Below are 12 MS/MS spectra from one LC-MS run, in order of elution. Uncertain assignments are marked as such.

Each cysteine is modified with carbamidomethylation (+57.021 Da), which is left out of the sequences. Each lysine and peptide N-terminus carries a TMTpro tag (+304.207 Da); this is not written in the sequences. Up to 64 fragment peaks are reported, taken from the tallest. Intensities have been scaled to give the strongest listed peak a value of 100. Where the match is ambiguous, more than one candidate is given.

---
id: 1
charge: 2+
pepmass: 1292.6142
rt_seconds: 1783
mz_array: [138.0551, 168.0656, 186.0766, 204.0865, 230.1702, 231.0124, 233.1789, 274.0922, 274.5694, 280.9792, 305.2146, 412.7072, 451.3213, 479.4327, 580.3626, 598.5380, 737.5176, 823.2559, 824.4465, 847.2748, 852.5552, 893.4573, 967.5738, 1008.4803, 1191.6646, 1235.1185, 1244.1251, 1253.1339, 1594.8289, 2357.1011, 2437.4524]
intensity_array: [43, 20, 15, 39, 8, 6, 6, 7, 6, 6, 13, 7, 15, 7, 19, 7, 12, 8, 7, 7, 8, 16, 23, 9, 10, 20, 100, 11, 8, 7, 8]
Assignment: KDDSHSAEDS(ph)EDEK
Reliability: 98%
What each peak is: {"451.3213": "y1", "580.3626": "y2", "737.5176": "b1", "967.5738": "b3", "1191.6646": "b5", "893.4573": "y5-H3PO4", "1008.4803": "y6-H3PO4", "305.2146": "whole tag"}

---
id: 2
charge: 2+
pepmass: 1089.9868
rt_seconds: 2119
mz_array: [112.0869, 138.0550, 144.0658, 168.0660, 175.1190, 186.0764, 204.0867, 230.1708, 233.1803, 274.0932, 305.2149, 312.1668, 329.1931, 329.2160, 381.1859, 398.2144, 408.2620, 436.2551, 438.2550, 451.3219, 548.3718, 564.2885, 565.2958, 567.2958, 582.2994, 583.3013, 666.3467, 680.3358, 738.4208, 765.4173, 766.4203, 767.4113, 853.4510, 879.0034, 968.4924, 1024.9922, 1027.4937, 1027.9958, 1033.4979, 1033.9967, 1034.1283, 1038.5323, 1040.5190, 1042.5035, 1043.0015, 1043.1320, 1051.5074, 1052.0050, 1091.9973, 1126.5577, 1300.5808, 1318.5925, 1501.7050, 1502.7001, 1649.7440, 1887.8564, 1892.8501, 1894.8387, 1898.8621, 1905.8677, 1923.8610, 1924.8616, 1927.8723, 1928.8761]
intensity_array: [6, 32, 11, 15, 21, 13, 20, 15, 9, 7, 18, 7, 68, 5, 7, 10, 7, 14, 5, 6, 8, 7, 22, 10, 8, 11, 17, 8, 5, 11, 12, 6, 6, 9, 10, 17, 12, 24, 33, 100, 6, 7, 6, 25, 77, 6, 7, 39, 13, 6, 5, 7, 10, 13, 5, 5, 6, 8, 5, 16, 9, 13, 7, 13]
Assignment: METVSNASSSSNPSS(ph)PGR
Reliability: 85%
What each peak is: {"175.1190": "y1", "329.1931": "y3", "436.2551": "b1", "565.2958": "b2", "666.3467": "b3", "765.4173": "b4", "312.1668": "y3-NH3", "398.2144": "y4-H3PO4", "582.2994": "y6-H3PO4", "408.2620": "a1", "112.0869": "imm. R-NH3", "305.2149": "whole tag"}

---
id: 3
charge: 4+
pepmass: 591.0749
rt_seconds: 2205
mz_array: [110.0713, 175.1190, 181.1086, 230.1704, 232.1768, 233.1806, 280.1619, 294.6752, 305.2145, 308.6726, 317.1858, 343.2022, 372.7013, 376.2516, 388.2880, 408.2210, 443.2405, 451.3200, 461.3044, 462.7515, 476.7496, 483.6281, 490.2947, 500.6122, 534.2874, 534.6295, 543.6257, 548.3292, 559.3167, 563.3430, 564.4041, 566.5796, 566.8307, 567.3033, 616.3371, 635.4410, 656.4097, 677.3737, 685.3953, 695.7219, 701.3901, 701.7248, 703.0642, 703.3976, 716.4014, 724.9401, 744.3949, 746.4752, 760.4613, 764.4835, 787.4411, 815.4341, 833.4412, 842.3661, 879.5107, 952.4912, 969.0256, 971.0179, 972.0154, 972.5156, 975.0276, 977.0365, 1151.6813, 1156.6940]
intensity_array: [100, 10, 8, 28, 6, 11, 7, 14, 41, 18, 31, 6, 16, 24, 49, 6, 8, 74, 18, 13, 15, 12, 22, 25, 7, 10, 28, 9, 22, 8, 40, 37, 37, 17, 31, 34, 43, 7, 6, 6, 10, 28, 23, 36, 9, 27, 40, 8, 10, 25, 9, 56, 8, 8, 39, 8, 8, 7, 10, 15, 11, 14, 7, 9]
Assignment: ANS(ph)GQAHKDEALK
Reliability: 99%
What each peak is: {"451.3200": "y1", "564.4041": "y2", "635.4410": "y3", "764.4835": "y4", "879.5107": "y5", "656.4097": "y6 2+", "724.9401": "y7 2+", "483.6281": "y7 3+", "760.4613": "y8 2+", "376.2516": "b1", "490.2947": "b2", "842.3661": "b5", "746.4752": "y4-H2O", "559.3167": "b3-H3PO4", "616.3371": "b4-H3PO4", "744.3949": "b5-H3PO4", "815.4341": "b6-H3PO4", "952.4912": "b7-H3PO4", "476.7496": "b7-H3PO4 2+", "566.5796": "p-H3PO4 4+", "685.3953": "internal-HKD", "110.0713": "imm. H", "305.2145": "whole tag", "566.8307": "p-H3PO4 4+ isotope"}

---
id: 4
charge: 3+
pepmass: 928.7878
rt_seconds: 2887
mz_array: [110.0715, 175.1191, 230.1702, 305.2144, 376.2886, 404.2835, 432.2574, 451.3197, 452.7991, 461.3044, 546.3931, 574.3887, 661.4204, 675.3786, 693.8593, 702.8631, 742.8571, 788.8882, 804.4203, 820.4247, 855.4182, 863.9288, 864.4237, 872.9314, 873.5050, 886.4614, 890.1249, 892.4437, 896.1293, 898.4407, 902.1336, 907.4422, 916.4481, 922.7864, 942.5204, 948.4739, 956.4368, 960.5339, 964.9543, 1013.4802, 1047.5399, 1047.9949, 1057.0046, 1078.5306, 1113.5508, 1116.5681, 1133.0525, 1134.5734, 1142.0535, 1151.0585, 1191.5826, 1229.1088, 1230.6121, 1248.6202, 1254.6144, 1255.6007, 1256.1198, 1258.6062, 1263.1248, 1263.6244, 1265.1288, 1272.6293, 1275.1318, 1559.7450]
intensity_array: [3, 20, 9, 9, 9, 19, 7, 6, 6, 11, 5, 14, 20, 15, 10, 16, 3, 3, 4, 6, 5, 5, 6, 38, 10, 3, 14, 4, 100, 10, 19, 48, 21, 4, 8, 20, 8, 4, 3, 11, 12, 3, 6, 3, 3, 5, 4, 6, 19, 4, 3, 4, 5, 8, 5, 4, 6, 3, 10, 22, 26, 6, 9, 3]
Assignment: VGLSPDS(ph)PAGDRNSVGSEGSVGSIR
Reliability: 99%
What each peak is: {"175.1191": "y1", "432.2574": "y4", "675.3786": "y7", "804.4203": "y8", "948.4739": "y10", "1047.5399": "y11", "1134.5734": "y12", "1248.6202": "y13", "702.8631": "y14 2+", "788.8882": "y16 2+", "872.9314": "y18 2+", "956.4368": "y19 2+", "404.2835": "b1", "461.3044": "b2", "574.3887": "b3", "661.4204": "b4", "873.5050": "b6", "1116.5681": "y12-H2O", "1230.6121": "y13-H2O", "693.8593": "y14-H2O 2+", "1559.7450": "y16-NH3", "863.9288": "y18-H2O 2+", "864.4237": "y18-NH3 2+", "907.4422": "y19-H3PO4 2+", "964.9543": "y20-H3PO4 2+", "1013.4802": "y21-H3PO4 2+", "1057.0046": "y22-H3PO4 2+", "1113.5508": "y23-H3PO4 2+", "1142.0535": "y24-H3PO4 2+", "942.5204": "b7-H3PO4", "820.4247": "b14-H3PO4 2+", "1078.5306": "b20-H3PO4 2+", "376.2886": "a1", "546.3931": "a3", "896.1293": "p-H3PO4 3+", "922.7864": "p-H2O 3+", "305.2144": "whole tag"}

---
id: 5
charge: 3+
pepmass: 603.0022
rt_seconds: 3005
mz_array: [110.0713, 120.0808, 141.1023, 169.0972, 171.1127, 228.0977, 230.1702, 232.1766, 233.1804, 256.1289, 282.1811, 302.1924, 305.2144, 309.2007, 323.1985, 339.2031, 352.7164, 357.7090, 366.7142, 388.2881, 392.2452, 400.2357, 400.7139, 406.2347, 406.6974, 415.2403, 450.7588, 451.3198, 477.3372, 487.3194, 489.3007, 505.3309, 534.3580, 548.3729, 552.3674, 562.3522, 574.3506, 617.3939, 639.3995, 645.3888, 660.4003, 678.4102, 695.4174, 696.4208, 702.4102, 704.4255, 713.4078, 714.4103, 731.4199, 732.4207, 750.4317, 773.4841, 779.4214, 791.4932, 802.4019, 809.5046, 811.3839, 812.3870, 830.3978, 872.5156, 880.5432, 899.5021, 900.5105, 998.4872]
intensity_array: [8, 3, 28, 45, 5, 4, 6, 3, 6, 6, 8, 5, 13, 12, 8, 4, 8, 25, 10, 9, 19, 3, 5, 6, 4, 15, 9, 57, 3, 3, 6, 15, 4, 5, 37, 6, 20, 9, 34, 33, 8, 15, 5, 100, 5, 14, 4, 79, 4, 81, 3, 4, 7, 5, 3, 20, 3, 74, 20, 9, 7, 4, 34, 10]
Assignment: SLS(ph)ASPALGSTK
Reliability: 99%
What each peak is: {"451.3198": "y1", "552.3674": "y2", "639.3995": "y3", "696.4208": "y4", "809.5046": "y5", "880.5432": "y6", "489.3007": "y7 2+", "392.2452": "b1", "505.3309": "b2", "830.3978": "b5", "998.4872": "b7", "534.3580": "y2-H2O", "678.4102": "y4-H2O", "791.4932": "y5-H2O", "487.3194": "b2-H2O", "574.3506": "b3-H3PO4", "645.3888": "b4-H3PO4", "732.4207": "b5-H3PO4", "812.3870": "b5-H2O", "900.5105": "b7-H3PO4", "477.3372": "a2", "802.4019": "a5", "141.1023": "internal-PA-CO", "169.0972": "internal-PA", "171.1127": "internal-LG", "256.1289": "internal-ASP", "282.1811": "internal-PAL", "339.2031": "internal-PALG", "305.2144": "whole tag"}

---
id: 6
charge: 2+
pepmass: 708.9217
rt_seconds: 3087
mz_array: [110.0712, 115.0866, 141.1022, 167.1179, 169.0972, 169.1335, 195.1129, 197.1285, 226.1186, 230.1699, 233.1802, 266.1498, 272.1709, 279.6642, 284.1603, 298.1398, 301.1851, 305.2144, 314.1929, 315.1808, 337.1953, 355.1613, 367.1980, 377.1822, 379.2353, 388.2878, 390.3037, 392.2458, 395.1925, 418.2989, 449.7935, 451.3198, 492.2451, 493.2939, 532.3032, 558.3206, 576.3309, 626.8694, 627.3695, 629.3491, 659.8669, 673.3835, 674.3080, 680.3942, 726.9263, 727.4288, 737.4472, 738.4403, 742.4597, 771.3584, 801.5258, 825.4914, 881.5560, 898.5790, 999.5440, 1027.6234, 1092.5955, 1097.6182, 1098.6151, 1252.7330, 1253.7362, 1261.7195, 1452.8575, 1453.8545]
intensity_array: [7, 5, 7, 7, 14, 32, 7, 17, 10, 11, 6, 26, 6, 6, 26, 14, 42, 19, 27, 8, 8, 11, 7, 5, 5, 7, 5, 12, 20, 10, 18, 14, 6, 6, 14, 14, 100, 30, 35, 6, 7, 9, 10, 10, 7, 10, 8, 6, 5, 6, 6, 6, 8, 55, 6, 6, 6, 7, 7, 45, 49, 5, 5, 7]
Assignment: IFDANTK
Reliability: 60%
What each peak is: {"451.3198": "y1", "737.4472": "y4", "999.5440": "y6", "418.2989": "b1", "680.3942": "b3", "390.3037": "a1", "305.2144": "whole tag"}

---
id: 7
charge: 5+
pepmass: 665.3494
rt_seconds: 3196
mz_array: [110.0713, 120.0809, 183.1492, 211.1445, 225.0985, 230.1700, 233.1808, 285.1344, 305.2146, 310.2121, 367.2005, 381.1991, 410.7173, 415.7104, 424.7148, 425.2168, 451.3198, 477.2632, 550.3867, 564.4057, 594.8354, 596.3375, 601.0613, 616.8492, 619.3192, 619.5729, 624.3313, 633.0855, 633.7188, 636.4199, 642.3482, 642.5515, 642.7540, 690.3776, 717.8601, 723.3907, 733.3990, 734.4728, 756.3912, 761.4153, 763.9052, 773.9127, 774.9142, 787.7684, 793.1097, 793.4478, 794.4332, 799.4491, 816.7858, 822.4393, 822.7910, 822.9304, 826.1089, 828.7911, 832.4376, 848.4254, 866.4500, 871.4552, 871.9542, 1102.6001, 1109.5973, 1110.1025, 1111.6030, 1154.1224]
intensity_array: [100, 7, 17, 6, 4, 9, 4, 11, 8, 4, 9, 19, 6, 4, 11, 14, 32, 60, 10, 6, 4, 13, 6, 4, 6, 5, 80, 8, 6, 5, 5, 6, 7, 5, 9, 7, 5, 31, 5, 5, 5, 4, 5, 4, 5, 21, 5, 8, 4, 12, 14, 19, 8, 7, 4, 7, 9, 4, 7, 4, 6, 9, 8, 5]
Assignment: GDFHSPIVLGRPPNTEDRES(ph)PSVK
Reliability: 80%
Other possibilities: GDFHSPIVLGRPPNT(ph)EDRESPSVK (confidence 10%)
The site of the modification is ambiguous.
What each peak is (first sequence): {"451.3198": "y1", "550.3867": "y2", "734.4728": "y4", "477.2632": "b2", "624.3313": "b3", "381.1991": "b4 2+", "848.4254": "b5", "424.7148": "b5 2+", "310.2121": "y3-H2O 2+", "822.9304": "y12-H3PO4 2+", "871.4552": "y13-H3PO4 2+", "415.7104": "b5-H2O 2+", "596.3375": "a3", "183.1492": "internal-PI-CO", "211.1445": "internal-PI", "225.0985": "internal-HS", "285.1344": "internal-FH", "636.4199": "internal-PIVLGR", "110.0713": "imm. H", "120.0809": "imm. F", "305.2146": "whole tag", "871.9542": "y13-H3PO4 2+ isotope"}

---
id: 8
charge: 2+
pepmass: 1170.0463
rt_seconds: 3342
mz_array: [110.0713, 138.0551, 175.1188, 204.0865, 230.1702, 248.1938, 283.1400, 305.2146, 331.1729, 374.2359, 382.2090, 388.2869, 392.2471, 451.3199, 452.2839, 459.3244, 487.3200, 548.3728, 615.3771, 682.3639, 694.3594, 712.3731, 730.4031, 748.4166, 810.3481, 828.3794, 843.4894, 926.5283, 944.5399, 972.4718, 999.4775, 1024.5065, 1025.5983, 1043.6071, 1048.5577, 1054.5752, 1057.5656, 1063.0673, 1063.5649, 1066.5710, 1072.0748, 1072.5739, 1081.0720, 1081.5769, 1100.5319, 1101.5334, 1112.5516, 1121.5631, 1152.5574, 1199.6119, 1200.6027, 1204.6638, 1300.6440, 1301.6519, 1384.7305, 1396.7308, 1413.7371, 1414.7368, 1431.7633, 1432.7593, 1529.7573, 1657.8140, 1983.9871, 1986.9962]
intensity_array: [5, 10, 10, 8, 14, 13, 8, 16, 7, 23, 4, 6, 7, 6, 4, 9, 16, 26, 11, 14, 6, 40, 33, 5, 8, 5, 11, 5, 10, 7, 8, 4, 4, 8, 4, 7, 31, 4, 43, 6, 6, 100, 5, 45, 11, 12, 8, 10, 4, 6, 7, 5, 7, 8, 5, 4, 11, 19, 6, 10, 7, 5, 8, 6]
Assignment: S(ph)IQDLTVTGTEPGQVS(ph)SR
Reliability: 85%
Other possibilities: S(ph)IQDLTVTGTEPGQVSS(ph)R (confidence 10%)
The site of the modification is ambiguous.
What each peak is (first sequence): {"175.1188": "y1", "810.3481": "y7", "828.3794": "b4", "1529.7573": "b11", "331.1729": "y3-H3PO4", "712.3731": "y7-H3PO4", "999.4775": "y10-H3PO4", "1100.5319": "y11-H3PO4", "1199.6119": "y12-H3PO4", "1300.6440": "y13-H3PO4", "1413.7371": "y14-H3PO4", "487.3200": "b2-H3PO4", "615.3771": "b3-H3PO4", "730.4031": "b4-H3PO4", "843.4894": "b5-H3PO4", "944.5399": "b6-H3PO4", "1024.5065": "b6-H2O", "1043.6071": "b7-H3PO4", "1431.7633": "b11-H3PO4", "283.1400": "internal-PGQ", "382.2090": "internal-PGQV", "305.2146": "whole tag", "1101.5334": "y11-H3PO4 isotope", "1301.6519": "y13-H3PO4 isotope", "1414.7368": "y14-H3PO4 isotope", "1432.7593": "b11-H3PO4 isotope"}

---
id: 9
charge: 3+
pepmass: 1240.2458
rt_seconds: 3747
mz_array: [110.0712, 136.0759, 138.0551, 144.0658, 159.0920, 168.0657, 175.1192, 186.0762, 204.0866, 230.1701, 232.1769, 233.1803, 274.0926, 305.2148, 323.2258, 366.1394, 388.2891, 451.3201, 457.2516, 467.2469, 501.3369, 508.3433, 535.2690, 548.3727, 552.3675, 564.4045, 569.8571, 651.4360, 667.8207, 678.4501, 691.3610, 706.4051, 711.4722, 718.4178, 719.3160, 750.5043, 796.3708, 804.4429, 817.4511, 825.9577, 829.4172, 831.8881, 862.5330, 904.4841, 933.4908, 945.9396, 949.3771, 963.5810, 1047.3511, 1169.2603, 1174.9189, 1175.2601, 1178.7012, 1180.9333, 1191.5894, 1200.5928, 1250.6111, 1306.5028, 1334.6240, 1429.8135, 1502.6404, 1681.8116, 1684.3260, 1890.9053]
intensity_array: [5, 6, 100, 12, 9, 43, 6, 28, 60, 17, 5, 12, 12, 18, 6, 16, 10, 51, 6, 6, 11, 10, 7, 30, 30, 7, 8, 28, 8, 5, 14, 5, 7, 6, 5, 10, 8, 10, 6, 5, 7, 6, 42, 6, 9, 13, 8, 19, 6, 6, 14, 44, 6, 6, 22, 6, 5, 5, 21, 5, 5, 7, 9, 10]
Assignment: GRAEGEWEDQEALDYFS(ph)DKES(ph)GK
Reliability: 60%
Other possibilities: GRAEGEWEDQEALDY(ph)FSDKES(ph)GK (confidence 30%)
The site of the modification is ambiguous.
What each peak is (first sequence): {"451.3201": "y1", "508.3433": "y2", "718.4178": "b4", "904.4841": "b6", "1334.6240": "b9", "667.8207": "b9 2+", "796.3708": "b11 2+", "831.8881": "b12 2+", "945.9396": "b14 2+", "706.4051": "y4-H3PO4", "569.8571": "y5-H3PO4 2+", "136.0759": "imm. Y", "159.0920": "imm. W", "305.2148": "whole tag"}

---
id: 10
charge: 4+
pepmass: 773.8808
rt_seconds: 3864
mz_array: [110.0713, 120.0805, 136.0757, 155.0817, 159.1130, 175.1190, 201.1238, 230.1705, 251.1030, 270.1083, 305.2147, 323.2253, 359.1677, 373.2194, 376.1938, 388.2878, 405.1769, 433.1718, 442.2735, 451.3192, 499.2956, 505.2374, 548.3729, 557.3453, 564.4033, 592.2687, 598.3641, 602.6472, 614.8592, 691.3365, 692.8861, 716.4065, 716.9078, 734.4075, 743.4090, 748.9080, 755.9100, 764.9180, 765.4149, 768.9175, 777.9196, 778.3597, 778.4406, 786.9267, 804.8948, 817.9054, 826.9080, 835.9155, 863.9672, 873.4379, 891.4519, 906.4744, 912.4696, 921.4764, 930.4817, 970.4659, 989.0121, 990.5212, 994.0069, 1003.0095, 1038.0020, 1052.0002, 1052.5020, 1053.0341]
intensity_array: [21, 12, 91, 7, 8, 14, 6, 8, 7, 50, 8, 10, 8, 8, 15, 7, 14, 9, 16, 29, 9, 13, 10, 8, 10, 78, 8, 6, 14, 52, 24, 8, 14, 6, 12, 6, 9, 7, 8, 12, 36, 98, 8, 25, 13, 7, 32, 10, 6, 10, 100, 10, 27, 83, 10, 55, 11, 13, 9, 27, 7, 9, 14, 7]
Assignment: HGVFLVRDSS(ph)TSPGDYVLSVSENSR
Reliability: 60%
Other possibilities: HGVFLVRDS(ph)STSPGDYVLSVSENSR (confidence 35%)
The site of the modification is ambiguous.
What each peak is (first sequence): {"175.1190": "y1", "376.1938": "y3", "505.2374": "y4", "592.2687": "y5", "691.3365": "y6", "891.4519": "y8", "990.5212": "y9", "442.2735": "b1", "499.2956": "b2", "598.3641": "b3", "373.2194": "b4 2+", "557.3453": "b7 2+", "614.8592": "b8 2+", "835.9155": "b12 2+", "970.4659": "b15 2+", "1052.0002": "b16 2+", "359.1677": "y3-NH3", "873.4379": "y8-H2O", "692.8861": "b10-H3PO4 2+", "743.4090": "b11-H3PO4 2+", "786.9267": "b12-H3PO4 2+", "826.9080": "b12-H2O 2+", "863.9672": "b14-H3PO4 2+", "921.4764": "b15-H3PO4 2+", "1003.0095": "b16-H3PO4 2+", "155.0817": "internal-PG", "201.1238": "internal-LS", "270.1083": "internal-PGD", "433.1718": "internal-PGDY", "110.0713": "imm. H", "120.0805": "imm. F", "136.0757": "imm. Y", "305.2147": "whole tag", "1052.5020": "b16 2+ isotope"}

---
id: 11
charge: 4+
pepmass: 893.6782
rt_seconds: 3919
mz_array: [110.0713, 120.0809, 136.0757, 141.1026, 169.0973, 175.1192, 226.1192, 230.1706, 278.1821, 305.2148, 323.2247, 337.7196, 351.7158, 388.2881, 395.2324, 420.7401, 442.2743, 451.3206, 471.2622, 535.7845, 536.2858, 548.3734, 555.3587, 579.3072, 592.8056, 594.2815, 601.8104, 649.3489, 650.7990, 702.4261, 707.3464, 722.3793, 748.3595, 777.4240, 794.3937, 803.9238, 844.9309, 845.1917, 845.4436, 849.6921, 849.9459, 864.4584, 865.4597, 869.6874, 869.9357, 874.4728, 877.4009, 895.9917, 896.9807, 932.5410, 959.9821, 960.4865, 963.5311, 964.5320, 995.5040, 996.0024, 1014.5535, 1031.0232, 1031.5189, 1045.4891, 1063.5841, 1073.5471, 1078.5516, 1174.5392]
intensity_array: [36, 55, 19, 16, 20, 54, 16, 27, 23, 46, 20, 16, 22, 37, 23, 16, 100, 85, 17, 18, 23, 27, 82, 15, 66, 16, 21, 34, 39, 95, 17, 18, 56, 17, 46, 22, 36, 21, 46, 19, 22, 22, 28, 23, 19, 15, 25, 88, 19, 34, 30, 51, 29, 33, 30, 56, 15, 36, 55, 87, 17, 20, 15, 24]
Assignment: HLFSS(ph)TENLAAGS(ph)WKEPAEGGGLSSDR
Reliability: 65%
Other possibilities: HLFSST(ph)ENLAAGS(ph)WKEPAEGGGLSSDR (confidence 30%); HLFS(ph)STENLAAGS(ph)WKEPAEGGGLSSDR (confidence 5%)
The site of the modification is ambiguous.
What each peak is (first sequence): {"175.1192": "y1", "748.3595": "y8", "877.4009": "y9", "1045.4891": "y11", "1174.5392": "y12", "803.9238": "y13 2+", "536.2858": "y13 3+", "442.2743": "b1", "555.3587": "b2", "278.1821": "b2 2+", "702.4261": "b3", "351.7158": "b3 2+", "395.2324": "b4 2+", "650.7990": "b8 2+", "707.3464": "b9 2+", "959.9821": "y16-H3PO4 2+", "995.5040": "y17-H3PO4 2+", "1031.0232": "y18-H3PO4 2+", "601.8104": "b8-H3PO4 2+", "141.1026": "internal-PA-CO", "169.0973": "internal-PA", "110.0713": "imm. H", "120.0809": "imm. F", "305.2148": "whole tag", "960.4865": "y16-H3PO4 2+ isotope", "996.0024": "y17-H3PO4 2+ isotope", "1031.5189": "y18-H3PO4 2+ isotope"}

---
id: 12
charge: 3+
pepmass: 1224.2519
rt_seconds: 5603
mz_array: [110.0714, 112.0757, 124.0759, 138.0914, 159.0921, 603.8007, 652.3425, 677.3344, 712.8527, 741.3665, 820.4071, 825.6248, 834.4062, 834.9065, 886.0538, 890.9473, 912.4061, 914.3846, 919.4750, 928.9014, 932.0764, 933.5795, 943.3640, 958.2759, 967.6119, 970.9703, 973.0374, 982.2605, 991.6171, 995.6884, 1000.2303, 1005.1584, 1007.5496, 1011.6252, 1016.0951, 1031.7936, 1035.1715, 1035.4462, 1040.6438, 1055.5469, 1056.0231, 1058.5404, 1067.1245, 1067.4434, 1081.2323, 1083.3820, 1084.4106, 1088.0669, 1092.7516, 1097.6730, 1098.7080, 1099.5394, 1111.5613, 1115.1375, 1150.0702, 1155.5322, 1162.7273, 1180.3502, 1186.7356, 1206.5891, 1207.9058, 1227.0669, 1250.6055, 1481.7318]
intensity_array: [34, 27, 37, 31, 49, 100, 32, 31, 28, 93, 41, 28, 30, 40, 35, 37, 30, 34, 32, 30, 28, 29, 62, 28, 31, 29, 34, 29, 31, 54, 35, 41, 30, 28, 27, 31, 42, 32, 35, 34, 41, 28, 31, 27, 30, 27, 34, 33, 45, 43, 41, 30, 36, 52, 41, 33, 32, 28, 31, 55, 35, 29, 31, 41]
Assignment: RSDAEEVDFAGWLCSTIGLNQPST(ph)PTHAAGV
Reliability: 55%
Other possibilities: RSDAEEVDFAGWLCSTIGLNQPS(ph)TPTHAAGV (confidence 30%)
The site of the modification is ambiguous.
What each peak is (first sequence): {"652.3425": "y7", "1206.5891": "b8", "603.8007": "b8 2+", "677.3344": "b9 2+", "712.8527": "b10 2+", "1481.7318": "b11", "741.3665": "b11 2+", "834.4062": "b12 2+", "890.9473": "b13 2+", "970.9703": "b14 2+", "1150.0702": "b18 2+", "919.4750": "y10-H3PO4", "110.0714": "imm. H", "159.0921": "imm. W", "834.9065": "b12 2+ isotope"}

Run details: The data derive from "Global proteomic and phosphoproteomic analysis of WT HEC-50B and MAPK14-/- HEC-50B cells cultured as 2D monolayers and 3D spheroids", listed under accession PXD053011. Sample origin: Homo sapiens. Recorded for this sample: strain: HEC-50B; material: cells; time: 12 days culture; extract: phosphopeptides (Fe-NTA enrichment); mixed conditions: wild type and MAPK14 knockout, 2D monolayer and 3D spheroid; fraction: 4. enzyme=trypsin. The instrument in this experiment was Orbitrap Exploris 480; ions were fragmented by HCD.